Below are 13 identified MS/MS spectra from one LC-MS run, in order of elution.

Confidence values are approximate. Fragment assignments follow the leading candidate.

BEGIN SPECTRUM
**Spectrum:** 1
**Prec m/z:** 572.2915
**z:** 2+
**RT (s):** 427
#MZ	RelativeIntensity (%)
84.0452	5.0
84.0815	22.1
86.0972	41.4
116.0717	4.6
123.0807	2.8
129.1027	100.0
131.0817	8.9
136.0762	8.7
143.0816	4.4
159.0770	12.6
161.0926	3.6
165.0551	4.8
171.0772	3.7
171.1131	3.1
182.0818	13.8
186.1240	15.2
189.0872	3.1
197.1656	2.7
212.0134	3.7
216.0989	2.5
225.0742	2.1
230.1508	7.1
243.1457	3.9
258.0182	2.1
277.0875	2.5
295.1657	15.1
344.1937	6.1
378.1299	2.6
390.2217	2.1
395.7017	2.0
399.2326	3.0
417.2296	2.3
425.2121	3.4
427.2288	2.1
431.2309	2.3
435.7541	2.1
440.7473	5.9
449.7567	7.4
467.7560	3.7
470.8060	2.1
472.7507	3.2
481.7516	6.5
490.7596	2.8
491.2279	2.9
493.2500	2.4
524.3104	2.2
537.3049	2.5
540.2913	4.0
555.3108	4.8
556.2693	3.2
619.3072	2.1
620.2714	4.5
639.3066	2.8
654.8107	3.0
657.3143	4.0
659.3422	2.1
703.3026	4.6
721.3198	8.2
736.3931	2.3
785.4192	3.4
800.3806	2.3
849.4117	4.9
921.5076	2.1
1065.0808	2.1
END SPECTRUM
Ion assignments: 182.0818 [y1+ +Y]; 295.1657 [y2+ +L]; 524.3104 [y4+ +TK]; 800.3806 [y6+ +M[Oxidation]E]; 493.2500 [y8++ +GK]; 159.0770 [b2+ +TG]; 216.0989 [b3+ +G]; 344.1937 [b4+ +K]; 491.2279 [b5+ +M[Oxidation]]; 620.2714 [b6+ +E]; 721.3198 [b7+ +T]; 849.4117 [b8+ +K]; 425.2121 [b8++]; 481.7516 [b9++ +L]; 736.3931 [y6-CH4SO+]; 921.5076 [y8-CH4SO+]; 427.2288 [b5-CH4SO+]; 556.2693 [b6-CH4SO+]; 703.3026 [b7-H2O+]; 785.4192 [b8-CH4SO+]; 472.7507 [b9-H2O++]; 131.0817 [a2+]; 540.2913 [precursor-CH4SO++]; 243.1457 [internal GGK]; 84.0452 [E-H2O immonium]; 84.0815 [K-NH3 immonium]; 86.0972 [L/I immonium]; 136.0762 [Y immonium]
Suggested sequence: TGGKM[Oxidation]ETKLY, probability 99%
Theoretical neutral mass: 1142.5642 Da; Precursor error: +3.7 ppm; Share of listed intensity explained: 47%; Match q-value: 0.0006; Stretches of unproven order: T1-G2

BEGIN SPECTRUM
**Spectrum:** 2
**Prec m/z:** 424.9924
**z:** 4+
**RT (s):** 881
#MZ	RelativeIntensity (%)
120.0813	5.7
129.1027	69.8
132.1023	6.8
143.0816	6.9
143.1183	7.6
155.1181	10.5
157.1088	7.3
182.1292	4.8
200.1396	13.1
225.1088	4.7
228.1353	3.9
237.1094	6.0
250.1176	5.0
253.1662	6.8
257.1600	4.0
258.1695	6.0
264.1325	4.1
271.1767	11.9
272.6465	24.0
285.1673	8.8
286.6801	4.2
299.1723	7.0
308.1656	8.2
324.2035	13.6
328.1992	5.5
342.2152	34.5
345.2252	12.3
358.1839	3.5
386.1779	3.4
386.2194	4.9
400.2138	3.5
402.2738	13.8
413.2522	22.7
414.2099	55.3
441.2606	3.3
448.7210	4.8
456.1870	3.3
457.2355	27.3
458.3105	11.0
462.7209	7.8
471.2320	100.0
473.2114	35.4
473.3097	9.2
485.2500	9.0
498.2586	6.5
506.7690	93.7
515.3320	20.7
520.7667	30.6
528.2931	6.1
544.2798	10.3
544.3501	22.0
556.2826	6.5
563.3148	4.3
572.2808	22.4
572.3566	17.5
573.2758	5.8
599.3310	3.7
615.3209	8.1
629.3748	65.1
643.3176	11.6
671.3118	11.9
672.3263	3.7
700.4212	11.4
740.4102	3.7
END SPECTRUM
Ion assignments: 132.1023 [y1+ +L]; 402.2738 [y4+ +KAA]; 473.3097 [y5+ +A]; 544.3501 [y6+ +A]; 285.1673 [b2+ +RQ]; 414.2099 [b3+ +E]; 485.2500 [b4+ +A]; 556.2826 [b5+ +A]; 671.3118 [b6+ +D]; 471.2320 [b8++ +RN]; 520.7667 [b9++ +V]; 462.7209 [b8-NH3++]; 386.2194 [a3+]; 528.2931 [a5+]; 643.3176 [a6+]; 271.1767 [internal AAK]; 342.2152 [internal AAKA]; 386.1779 [internal DRN]
Suggested sequence: RQEAADRNVIAAKAAL, probability 99%
Theoretical neutral mass: 1695.9380 Da; Precursor error: +1.5 ppm; Share of listed intensity explained: 36%; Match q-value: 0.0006; Stretches of unproven order: R1-Q2, R7-N8, K13-A15

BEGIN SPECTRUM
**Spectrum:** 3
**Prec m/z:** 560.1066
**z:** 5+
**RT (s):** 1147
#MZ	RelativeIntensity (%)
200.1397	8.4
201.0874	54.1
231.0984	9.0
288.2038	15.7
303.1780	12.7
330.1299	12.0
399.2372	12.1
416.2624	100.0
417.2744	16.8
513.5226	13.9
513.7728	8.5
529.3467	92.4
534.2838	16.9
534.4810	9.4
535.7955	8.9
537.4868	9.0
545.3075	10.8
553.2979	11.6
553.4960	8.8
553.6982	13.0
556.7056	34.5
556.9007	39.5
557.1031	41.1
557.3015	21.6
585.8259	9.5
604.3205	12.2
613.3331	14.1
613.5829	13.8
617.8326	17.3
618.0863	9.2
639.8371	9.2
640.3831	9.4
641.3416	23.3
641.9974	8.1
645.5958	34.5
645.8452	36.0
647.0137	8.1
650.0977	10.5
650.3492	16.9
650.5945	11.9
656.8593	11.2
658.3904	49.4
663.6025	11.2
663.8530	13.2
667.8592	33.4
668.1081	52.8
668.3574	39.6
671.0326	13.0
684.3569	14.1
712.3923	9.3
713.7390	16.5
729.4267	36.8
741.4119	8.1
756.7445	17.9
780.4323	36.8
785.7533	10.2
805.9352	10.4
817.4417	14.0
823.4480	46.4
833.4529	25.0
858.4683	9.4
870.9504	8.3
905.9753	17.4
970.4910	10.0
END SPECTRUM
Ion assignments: 288.2038 [y2+ +RL]; 416.2624 [y3+ +Q]; 529.3467 [y4+ +I]; 658.3904 [y5+ +E]; 729.4267 [y6+ +A]; 858.4683 [y7+ +E]; 713.7390 [y18+++]; 780.4323 [y20+++ +AE]; 823.4480 [y21+++ +E]; 200.1397 [b2+ +KA]; 905.9753 [b16++]; 604.3205 [b16+++]; 647.0137 [b17+++ +K]; 399.2372 [y3-NH3+]; 640.3831 [y5-H2O+]; 556.7056 [precursor-NH3^5]; 201.0874 [internal AE]; 330.1299 [internal AEE]
Suggested sequence: KAEEAEKARLEQERAAKEAEIQRL, probability 99%
Theoretical neutral mass: 2795.4890 Da; Precursor error: +2.7 ppm; Share of listed intensity explained: 43%; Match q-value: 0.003; Stretches of unproven order: K1-A2, A5-E6, K7-A16, R23-L24

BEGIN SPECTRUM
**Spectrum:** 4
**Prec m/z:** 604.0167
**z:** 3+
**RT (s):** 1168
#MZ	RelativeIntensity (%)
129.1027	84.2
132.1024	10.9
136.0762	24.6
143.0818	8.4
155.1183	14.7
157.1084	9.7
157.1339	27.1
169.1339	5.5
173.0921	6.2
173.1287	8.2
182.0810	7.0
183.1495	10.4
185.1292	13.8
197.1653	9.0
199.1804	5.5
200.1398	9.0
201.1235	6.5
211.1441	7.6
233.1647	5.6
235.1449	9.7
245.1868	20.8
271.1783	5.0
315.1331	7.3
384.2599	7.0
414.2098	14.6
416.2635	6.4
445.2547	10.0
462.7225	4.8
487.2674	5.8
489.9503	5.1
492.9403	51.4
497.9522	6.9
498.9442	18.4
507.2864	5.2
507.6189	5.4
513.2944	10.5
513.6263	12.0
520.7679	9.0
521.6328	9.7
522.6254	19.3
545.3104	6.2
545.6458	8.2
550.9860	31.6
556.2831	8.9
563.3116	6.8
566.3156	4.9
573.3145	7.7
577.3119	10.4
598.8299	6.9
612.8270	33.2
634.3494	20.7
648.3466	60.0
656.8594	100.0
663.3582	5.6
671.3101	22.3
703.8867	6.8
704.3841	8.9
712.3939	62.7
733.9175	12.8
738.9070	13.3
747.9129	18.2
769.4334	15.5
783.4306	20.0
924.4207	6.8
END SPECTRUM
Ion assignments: 132.1024 [y1+ +L]; 245.1868 [y2+ +L]; 414.2098 [b3+ +RQE]; 556.2831 [b5+ +AA]; 671.3101 [b6+ +D]; 520.7679 [b9++ +RNV]; 577.3119 [b10++ +I]; 612.8270 [b11++ +A]; 648.3466 [b12++ +A]; 712.3939 [b13++ +K]; 747.9129 [b14++ +A]; 783.4306 [b15++ +A]; 462.7225 [b8-NH3++]; 703.8867 [b13-NH3++]; 738.9070 [b14-H2O++]; 271.1783 [internal AAK]; 384.2599 [internal IAAK]; 704.3841 [b13-NH3++ isotope]
Suggested sequence: RQEAADRNVIAAKAALL, probability 99%
Theoretical neutral mass: 1809.0221 Da; Precursor error: +3.4 ppm; Share of listed intensity explained: 33%; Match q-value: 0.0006; Stretches of unproven order: R1-E3, R7-V9

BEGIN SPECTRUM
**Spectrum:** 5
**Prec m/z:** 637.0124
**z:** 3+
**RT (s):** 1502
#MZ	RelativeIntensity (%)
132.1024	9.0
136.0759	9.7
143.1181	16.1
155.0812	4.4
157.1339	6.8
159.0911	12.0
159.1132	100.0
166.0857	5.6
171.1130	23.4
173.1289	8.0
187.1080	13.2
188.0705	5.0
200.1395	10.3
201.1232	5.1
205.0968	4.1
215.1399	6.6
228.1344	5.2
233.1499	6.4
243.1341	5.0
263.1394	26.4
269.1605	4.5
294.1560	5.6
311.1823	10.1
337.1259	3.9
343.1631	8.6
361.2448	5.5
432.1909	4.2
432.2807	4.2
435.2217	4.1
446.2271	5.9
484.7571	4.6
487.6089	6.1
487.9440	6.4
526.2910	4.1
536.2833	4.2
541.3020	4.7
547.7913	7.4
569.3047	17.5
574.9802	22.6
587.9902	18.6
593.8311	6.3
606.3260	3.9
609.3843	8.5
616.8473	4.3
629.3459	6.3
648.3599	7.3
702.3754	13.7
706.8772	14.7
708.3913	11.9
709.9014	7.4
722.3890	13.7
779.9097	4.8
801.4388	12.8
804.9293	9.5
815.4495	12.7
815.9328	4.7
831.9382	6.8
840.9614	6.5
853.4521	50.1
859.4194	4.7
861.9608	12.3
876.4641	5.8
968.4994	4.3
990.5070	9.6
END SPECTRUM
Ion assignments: 166.0857 [y1+ +F]; 263.1394 [y2+ +P]; 702.3754 [y5+ +PRW]; 815.4495 [y6+ +L]; 593.8311 [y9++ +NTR]; 706.8772 [y11++ +PE]; 861.9608 [y14++ +PGR]; 574.9802 [y14+++]; 187.1080 [b2+ +SV]; 547.7913 [b10++]; 804.9293 [y13-NH3++]; 853.4521 [y14-NH3++]; 722.3890 [b13-NH3++]; 159.1132 [a2+]; 155.0812 [internal PG]; 311.1823 [internal PGR]; 159.0911 [W immonium]
Suggested sequence: SVPGRPENTRLPRWPF, probability 90%
Theoretical neutral mass: 1908.0118 Da; Precursor error: +1.8 ppm; Share of listed intensity explained: 49%; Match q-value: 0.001; Stretches of unproven order: S1-V2, P3-R5, P6-E7, N8-R10, P12-W14

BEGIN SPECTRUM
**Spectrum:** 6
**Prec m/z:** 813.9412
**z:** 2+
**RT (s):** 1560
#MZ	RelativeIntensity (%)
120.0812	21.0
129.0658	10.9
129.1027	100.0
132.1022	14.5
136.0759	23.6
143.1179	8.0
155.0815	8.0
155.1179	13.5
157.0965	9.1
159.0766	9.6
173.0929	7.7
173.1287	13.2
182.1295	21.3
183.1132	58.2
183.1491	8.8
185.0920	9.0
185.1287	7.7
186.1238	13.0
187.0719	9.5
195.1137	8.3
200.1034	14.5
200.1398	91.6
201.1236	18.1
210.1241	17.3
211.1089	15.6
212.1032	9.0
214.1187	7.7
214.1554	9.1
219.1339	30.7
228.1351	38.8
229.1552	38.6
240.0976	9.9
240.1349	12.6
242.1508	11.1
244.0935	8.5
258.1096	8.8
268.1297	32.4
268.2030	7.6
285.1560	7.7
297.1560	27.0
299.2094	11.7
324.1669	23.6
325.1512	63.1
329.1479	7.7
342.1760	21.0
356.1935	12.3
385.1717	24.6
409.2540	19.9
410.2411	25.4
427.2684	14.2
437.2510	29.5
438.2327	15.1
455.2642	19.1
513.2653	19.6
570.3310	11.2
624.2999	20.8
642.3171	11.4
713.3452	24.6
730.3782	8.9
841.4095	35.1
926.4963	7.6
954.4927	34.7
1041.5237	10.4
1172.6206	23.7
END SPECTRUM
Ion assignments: 132.1022 [y1+ +L]; 219.1339 [y2+ +S]; 1172.6206 [y11+]; 228.1351 [b2+ +QV]; 285.1560 [b3+ +G]; 342.1760 [b4+ +G]; 455.2642 [b5+ +L]; 201.1236 [y2-H2O+]; 210.1241 [b2-H2O+]; 211.1089 [b2-NH3+]; 268.1297 [b3-NH3+]; 324.1669 [b4-H2O+]; 325.1512 [b4-NH3+]; 437.2510 [b5-H2O+]; 438.2327 [b5-NH3+]; 200.1398 [a2+]; 427.2684 [a5+]; 214.1187 [internal VGG]; 329.1479 [internal EAQ]; 385.1717 [internal PSEA]; 513.2653 [internal PSEAK]
Suggested sequence: QVGGLPSEAKEAQISL, probability 90%
Theoretical neutral mass: 1625.8625 Da; Precursor error: +3.3 ppm; Share of listed intensity explained: 42%; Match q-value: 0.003; Stretches of unproven order: Q1-V2, P6-I14

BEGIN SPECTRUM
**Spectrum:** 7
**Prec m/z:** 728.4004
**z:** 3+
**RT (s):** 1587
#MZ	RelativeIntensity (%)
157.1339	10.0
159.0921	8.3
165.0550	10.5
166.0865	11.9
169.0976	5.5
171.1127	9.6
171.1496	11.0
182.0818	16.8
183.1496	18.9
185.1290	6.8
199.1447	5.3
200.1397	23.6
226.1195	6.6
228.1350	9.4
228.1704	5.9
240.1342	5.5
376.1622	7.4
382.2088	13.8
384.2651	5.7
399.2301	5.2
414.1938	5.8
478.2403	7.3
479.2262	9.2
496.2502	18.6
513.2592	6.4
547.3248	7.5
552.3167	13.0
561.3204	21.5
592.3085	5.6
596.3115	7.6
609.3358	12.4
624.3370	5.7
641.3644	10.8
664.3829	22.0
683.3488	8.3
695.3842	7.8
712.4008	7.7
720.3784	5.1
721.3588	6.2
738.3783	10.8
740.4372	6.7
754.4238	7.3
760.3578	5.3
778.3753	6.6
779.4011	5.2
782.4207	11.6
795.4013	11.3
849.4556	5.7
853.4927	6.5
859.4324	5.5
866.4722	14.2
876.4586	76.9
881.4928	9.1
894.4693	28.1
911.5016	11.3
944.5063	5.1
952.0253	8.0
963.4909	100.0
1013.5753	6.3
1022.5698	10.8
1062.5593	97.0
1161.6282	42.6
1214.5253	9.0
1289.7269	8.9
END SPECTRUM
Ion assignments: 182.0818 [y1+ +Y]; 664.3829 [y5+]; 779.4011 [y6+ +D]; 876.4586 [y7+ +P]; 963.4909 [y8+ +S]; 1062.5593 [y9+ +V]; 1161.6282 [y10+ +V]; 1289.7269 [y11+ +K]; 382.2088 [b4+]; 496.2502 [b5+ +N]; 609.3358 [b6+ +L]; 738.3783 [b7+ +E]; 795.4013 [b8+ +G]; 894.4693 [b9+ +V]; 1022.5698 [b10+ +K]; 561.3204 [b11++ +V]; 952.0253 [b18++]; 859.4324 [y7-NH3+]; 478.2403 [b5-H2O+]; 479.2262 [b5-NH3+]; 592.3085 [b6-NH3+]; 721.3588 [b7-NH3+]; 778.3753 [b8-NH3+]; 552.3167 [b11-H2O++]; 226.1195 [a3+]; 866.4722 [a9+]; 171.1496 [internal VV-CO]; 199.1447 [internal VV]; 200.1397 [internal AK]; 228.1350 [internal NL]; 228.1704 [internal VK]; 596.3115 [internal PDRLN]; 695.3842 [internal PDRLNV]
Suggested sequence: [Gln->pyro-Glu]-QAAKNLEGVKVVSPDRLNVY, probability 99%
Theoretical neutral mass: 2182.1746 Da; Precursor error: +2.2 ppm; Share of listed intensity explained: 72%; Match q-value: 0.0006; Stretches of unproven order: Q1-K4, R16-N18

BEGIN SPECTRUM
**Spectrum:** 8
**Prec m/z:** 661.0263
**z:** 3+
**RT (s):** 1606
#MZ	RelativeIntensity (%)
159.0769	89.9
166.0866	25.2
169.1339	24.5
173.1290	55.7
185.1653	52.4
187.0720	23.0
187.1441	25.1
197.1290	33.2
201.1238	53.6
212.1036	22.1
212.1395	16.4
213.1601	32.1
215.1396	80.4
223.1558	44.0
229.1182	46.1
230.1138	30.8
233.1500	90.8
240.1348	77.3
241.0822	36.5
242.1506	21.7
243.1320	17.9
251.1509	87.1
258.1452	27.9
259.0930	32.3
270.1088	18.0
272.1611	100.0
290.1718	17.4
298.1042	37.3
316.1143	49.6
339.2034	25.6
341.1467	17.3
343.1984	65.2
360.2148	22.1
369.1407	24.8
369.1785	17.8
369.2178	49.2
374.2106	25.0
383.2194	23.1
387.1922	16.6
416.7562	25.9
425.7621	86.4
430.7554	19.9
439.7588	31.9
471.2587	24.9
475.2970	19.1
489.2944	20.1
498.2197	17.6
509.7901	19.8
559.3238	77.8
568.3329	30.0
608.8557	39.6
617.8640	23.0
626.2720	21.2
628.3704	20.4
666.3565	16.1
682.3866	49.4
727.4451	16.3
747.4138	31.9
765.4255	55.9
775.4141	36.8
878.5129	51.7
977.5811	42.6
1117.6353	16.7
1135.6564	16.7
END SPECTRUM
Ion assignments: 233.1500 [y2+ +TL]; 290.1718 [y3+ +G]; 251.1509 [b2+ +HL]; 666.3565 [b6+]; 765.4255 [b7+ +V]; 383.2194 [b7++]; 878.5129 [b8+ +L]; 439.7588 [b8++]; 977.5811 [b9+ +V]; 489.2944 [b9++]; 1135.6564 [b11+ +GT]; 568.3329 [b11++]; 617.8640 [b12++ +V]; 682.3866 [b13++ +E]; 775.4141 [b15++ +EG]; 215.1396 [y2-H2O+]; 272.1611 [y3-H2O+]; 343.1984 [y4-H2O+]; 471.2587 [y6-H2O+]; 747.4138 [b7-H2O+]; 374.2106 [b7-H2O++]; 430.7554 [b8-H2O++]; 1117.6353 [b11-H2O+]; 559.3238 [b11-H2O++]; 608.8557 [b12-H2O++]; 223.1558 [a2+]; 159.0769 [internal GT]; 173.1290 [internal TV-CO]; 185.1653 [internal VL-CO]; 187.0720 [internal EG]; 201.1238 [internal TV]; 212.1036 [internal AGT-H2O]; 213.1601 [internal VL]; 229.1182 [internal VE]; 230.1138 [internal AGT]; 240.1348 [internal KE-H2O]; 241.0822 [internal EE-H2O]; 258.1452 [internal KE]; 259.0930 [internal EE]; 298.1042 [internal EEG-H2O]; 316.1143 [internal EEG]
Suggested sequence: HLKEGTVLVGTVEEGAAGTL, probability 99%
Theoretical neutral mass: 1980.0528 Da; Precursor error: +2.2 ppm; Share of listed intensity explained: 75%; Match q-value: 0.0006; Stretches of unproven order: H1-L2, K3-T6, G10-T11, E14-G15, T19-L20

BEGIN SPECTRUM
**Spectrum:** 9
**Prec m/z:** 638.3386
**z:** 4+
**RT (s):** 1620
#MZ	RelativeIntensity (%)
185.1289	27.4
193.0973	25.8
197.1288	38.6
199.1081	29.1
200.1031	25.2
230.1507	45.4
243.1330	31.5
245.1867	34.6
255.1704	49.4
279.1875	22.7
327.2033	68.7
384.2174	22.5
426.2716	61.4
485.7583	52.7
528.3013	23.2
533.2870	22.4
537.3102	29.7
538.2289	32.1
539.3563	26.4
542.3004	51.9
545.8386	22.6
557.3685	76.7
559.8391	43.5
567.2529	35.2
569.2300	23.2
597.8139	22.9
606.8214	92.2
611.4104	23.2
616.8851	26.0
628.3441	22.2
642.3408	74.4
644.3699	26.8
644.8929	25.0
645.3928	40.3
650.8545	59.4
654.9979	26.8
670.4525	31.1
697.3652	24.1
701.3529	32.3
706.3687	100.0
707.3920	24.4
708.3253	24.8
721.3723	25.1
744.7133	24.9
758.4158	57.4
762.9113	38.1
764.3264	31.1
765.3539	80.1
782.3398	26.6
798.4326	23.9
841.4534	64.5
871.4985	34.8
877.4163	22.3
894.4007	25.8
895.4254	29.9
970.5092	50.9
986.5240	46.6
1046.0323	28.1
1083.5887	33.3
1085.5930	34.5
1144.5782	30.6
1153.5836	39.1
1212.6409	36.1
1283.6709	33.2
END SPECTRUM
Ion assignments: 245.1867 [y2+ +LL]; 970.5092 [b9+]; 485.7583 [b9++]; 1083.5887 [b10+ +L]; 542.3004 [b10++]; 1212.6409 [b11+ +E]; 606.8214 [b11++]; 1283.6709 [b12+ +A]; 642.3408 [b12++]; 706.3687 [b13++ +Q]; 762.9113 [b14++ +L]; 798.4326 [b15++ +A]; 1046.0323 [b20++]; 721.3723 [b21+++ +A]; 1153.5836 [b23++ +SG]; 597.8139 [b11-H2O++]; 697.3652 [b13-H2O++]; 1144.5782 [b23-H2O++]; 327.2033 [internal LAAA]
Suggested sequence: AATKQRNAELEAQLAAAHSEASGLL, probability 90%
Theoretical neutral mass: 2549.3198 Da; Precursor error: +2.2 ppm; Share of listed intensity explained: 36%; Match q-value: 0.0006; Stretches of unproven order: A1-E9, A16-E20, S22-G23

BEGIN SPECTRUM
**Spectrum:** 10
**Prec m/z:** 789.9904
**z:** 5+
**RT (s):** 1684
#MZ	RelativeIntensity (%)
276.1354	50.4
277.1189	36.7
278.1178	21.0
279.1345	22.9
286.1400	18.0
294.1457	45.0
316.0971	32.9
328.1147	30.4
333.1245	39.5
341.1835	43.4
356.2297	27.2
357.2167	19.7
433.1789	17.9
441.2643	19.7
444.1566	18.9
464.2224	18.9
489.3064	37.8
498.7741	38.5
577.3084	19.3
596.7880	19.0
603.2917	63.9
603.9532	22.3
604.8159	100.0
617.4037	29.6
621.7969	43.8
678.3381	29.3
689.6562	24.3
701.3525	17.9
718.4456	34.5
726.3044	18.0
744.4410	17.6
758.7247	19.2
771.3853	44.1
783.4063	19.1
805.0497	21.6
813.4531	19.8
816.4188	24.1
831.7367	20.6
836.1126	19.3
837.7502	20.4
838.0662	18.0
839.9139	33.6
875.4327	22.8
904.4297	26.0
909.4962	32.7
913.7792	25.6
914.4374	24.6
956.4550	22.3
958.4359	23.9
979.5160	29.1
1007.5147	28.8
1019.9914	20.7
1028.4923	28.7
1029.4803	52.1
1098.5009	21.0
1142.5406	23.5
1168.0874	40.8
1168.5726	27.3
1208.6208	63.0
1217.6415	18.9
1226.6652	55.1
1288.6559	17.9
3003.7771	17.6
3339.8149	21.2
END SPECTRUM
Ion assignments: 489.3064 [y5+]; 617.4037 [y6+ +K]; 718.4456 [y7+ +T]; 441.2643 [y8++ +Y]; 498.7741 [y9++ +D]; 1208.6208 [y11+ +PD]; 604.8159 [y11++]; 621.7969 [b12++]; 678.3381 [b13++ +L]; 771.3853 [b14++ +W]; 839.9139 [b15++ +H]; 904.4297 [b16++ +E]; 603.2917 [b16+++]; 689.6562 [b18+++ +MQ]; 1098.5009 [b19++ +E]; 979.5160 [y9-NH3+]; 286.1400 [internal VGE]; 328.1147 [internal DPD]
Suggested sequence: AGVGERTREGNDLWHEMQESKVIDPDDYTKSKAAL, probability 90%
Theoretical neutral mass: 3944.8963 Da; Precursor error: +4.9 ppm; Share of listed intensity explained: 36%; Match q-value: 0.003; Stretches of unproven order: A1-D12, M17-Q18, S20-D24, P25-D26, S31-L35

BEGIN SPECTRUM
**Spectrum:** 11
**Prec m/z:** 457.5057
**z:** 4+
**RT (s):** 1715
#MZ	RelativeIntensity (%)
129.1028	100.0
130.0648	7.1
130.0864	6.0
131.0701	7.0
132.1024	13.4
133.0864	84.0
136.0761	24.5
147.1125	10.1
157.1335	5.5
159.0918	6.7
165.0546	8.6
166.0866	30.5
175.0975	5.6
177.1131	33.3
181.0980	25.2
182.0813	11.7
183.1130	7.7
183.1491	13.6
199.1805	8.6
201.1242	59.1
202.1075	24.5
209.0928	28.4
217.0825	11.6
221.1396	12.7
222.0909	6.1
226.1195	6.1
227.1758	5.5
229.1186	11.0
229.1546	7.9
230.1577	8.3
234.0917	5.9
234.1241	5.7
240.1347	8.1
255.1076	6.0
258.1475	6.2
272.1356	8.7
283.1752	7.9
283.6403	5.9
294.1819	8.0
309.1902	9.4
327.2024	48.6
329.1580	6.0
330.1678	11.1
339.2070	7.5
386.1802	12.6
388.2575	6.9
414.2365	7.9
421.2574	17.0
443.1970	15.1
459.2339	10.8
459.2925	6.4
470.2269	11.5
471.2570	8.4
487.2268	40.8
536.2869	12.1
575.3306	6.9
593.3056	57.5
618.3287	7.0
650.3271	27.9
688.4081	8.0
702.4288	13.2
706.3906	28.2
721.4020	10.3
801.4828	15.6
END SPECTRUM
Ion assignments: 147.1125 [y1+ +K]; 388.2575 [y3+ +LQ]; 459.2925 [y4+ +A]; 801.4828 [y7+ +VDK]; 272.1356 [b2+ +DR]; 386.1802 [b3+ +N]; 487.2268 [b4+ +T]; 129.1028 [y1-H2O+]; 130.0864 [y1-NH3+]; 258.1475 [y2-NH3+]; 255.1076 [b2-NH3+]; 283.6403 [b5-H2O++]; 459.2339 [a4+]
Suggested sequence: DRNTPLTDIVDKALQK, probability 90%
Theoretical neutral mass: 1825.9898 Da; Precursor error: +2.1 ppm; Share of listed intensity explained: 22%; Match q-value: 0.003; Stretches of unproven order: D1-R2, P5-I9, V10-K12, L14-Q15

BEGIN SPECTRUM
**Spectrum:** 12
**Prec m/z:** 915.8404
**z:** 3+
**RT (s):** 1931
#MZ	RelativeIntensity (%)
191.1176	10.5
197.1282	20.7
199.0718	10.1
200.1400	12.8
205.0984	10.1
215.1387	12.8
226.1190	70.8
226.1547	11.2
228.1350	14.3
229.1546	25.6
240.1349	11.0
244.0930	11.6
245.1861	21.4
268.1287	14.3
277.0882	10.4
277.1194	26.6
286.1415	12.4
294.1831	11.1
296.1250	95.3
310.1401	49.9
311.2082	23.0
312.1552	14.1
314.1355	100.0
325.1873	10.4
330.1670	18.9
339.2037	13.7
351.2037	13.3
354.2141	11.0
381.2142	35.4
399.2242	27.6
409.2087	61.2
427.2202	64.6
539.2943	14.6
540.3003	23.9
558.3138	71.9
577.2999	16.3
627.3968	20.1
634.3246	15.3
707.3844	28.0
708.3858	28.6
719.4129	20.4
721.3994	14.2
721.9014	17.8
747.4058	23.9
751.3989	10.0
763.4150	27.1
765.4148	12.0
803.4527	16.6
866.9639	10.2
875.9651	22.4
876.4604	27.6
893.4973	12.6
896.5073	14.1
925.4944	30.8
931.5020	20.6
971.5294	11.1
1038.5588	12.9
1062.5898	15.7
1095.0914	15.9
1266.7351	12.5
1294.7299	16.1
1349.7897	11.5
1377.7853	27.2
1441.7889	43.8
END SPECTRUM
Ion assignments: 245.1861 [y2+ +LL]; 558.3138 [y5+ +PSE]; 896.5073 [y9+]; 627.3968 [b6+]; 1294.7299 [b12+]; 1441.7889 [b13+ +M[Oxidation]]; 721.3994 [b13++]; 875.9651 [b16++ +PPD]; 925.4944 [b17++ +V]; 540.3003 [y5-H2O+]; 354.2141 [b7-NH3++]; 1377.7853 [b13-CH4SO+]; 866.9639 [b16-H2O++]; 721.9014 [b13++ isotope]; 876.4604 [b16++ isotope]
Suggested sequence: AITRGKPLTEQVM[Oxidation]PPDVPAGLPSELL, probability 90%
Theoretical neutral mass: 2744.4783 Da; Precursor error: +7.7 ppm; Share of listed intensity explained: 24%; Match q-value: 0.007; Stretches of unproven order: A1-K6, P7-V12, P14-D16, P18-L21, P22-E24

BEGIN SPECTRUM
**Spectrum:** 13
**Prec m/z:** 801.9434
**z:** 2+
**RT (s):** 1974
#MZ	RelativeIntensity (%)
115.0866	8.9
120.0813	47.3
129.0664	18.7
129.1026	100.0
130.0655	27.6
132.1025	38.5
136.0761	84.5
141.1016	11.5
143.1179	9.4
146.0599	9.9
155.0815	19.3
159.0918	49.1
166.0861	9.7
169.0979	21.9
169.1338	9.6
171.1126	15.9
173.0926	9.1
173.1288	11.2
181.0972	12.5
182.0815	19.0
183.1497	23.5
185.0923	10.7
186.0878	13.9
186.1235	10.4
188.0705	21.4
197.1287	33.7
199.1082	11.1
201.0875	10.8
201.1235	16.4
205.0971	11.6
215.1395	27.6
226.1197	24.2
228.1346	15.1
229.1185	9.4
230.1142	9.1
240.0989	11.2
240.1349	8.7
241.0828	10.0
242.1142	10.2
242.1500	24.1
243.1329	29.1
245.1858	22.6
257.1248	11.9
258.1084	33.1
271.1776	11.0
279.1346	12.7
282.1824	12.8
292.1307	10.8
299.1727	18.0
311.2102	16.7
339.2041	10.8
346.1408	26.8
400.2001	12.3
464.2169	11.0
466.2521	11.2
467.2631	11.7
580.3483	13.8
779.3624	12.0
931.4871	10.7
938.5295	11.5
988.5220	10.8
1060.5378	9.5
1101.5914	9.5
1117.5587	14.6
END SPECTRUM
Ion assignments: 132.1025 [y1+ +L]; 245.1858 [y2+ +L]; 129.0664 [b2+ +GA]; 242.1500 [b3+ +L]; 299.1727 [b4+ +G]; 467.2631 [b6+ +PA]; 580.3483 [b7+ +I]; 938.5295 [b10+ +KET]; 1101.5914 [b11+ +Y]; 271.1776 [a4+]; 226.1197 [internal GPA]; 282.1824 [internal PAI]; 339.2041 [internal ALGP]; 136.0761 [Y immonium]
Suggested sequence: GALGPAIKETYQELL, probability 99%
Theoretical neutral mass: 1601.8665 Da; Precursor error: +3.6 ppm; Share of listed intensity explained: 26%; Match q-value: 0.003; Stretches of unproven order: G1-A2, P5-A6, K8-T10, Q12-E13

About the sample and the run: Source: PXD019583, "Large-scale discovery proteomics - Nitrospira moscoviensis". The sample was obtained from Nitrospira moscoviensis. The sample: strain: M-1; genome: NZ_CP011801.1; material: cells; medium: NOB mineral salts medium with nitrite; setting: membrane bioreactor, steady state; extract: membrane protein fraction (DDM solubilised). Cleaved with chymotrypsin. Acquired on Q Exactive.